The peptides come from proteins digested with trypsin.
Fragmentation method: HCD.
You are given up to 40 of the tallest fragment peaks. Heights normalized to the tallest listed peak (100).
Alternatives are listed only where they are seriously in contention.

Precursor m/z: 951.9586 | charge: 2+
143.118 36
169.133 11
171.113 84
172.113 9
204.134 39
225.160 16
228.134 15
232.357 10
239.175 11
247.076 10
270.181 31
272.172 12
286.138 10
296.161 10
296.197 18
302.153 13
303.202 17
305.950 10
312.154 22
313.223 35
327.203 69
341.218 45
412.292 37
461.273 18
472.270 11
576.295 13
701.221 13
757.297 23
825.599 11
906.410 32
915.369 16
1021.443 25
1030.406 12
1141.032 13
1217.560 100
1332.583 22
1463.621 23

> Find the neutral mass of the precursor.
A neutral mass of 1901.903 Da follows from (m/z − 1.00728) × 2.

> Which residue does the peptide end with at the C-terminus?
K, lysine.

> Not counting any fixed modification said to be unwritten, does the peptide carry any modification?
No, nothing to report.

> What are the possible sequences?
VAVGIMDPVDTNDSSPTGK
Posterior probability: 99%

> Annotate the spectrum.
a2 (143.118), b2 (171.113), y2 (204.134), int. AVG (228.134), int. MD (247.076), b3 (270.181), int. SPT (286.138), int. GIM (302.153), int. DPV (312.154), b4 (327.203), int. AVGI (341.218), y6 (576.295), y9 (906.410), y10 (1021.443), y12 (1217.560), y13 (1332.583), y14 (1463.621)

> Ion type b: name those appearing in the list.
b2, b3 and b4.

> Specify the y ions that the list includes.
y2, y6, y9, y10, y12, y13 and y14.

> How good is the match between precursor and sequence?
The mass error is -0.7 ppm, as the calculated m/z is 951.9593.

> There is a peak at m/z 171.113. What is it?
At m/z 171.113 the ion is b2, which denotes the first 2 residues (VA), charge 1+.